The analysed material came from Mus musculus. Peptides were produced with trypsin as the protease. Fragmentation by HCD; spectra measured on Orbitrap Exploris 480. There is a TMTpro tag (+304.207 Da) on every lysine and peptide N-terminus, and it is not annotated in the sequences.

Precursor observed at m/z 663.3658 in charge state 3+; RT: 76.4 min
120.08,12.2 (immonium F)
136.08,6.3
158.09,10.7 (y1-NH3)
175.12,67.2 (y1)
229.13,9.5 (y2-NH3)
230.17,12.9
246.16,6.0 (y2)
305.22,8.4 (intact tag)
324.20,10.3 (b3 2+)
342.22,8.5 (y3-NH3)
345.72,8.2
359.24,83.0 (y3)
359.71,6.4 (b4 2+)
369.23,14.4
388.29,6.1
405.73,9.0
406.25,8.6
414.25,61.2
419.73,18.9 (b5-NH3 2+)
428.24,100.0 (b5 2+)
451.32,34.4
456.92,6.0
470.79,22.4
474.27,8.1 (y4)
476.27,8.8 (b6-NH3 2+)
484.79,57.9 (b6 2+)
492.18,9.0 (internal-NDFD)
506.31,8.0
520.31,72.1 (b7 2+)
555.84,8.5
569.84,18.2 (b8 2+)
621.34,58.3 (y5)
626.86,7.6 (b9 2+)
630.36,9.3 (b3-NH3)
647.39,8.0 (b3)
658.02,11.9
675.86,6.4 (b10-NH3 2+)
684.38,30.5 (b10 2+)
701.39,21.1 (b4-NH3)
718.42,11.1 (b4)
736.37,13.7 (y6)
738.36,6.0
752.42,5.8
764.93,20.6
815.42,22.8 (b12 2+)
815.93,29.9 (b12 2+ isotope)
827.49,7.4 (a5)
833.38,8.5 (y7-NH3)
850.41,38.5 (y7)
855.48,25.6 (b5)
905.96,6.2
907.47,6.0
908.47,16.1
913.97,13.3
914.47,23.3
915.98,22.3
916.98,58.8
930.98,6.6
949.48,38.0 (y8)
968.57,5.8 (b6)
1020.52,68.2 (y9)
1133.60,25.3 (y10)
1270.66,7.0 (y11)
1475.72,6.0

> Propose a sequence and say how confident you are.
RGEAHLAVNDFDLAR
Confidence: high, 99%

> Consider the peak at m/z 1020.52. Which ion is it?
The ion y9 gives the peak at m/z 1020.52; it corresponds to the last 9 residues (AVNDFDLAR), charge 1+.

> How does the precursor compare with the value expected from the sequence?
Calculation gives m/z 663.3593, hence an error of +9.8 ppm.

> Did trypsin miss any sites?
Number missed: 1, directly after R1.

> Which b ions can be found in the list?
b3, b4, b5, b6, b7, b8, b9, b10 and b12.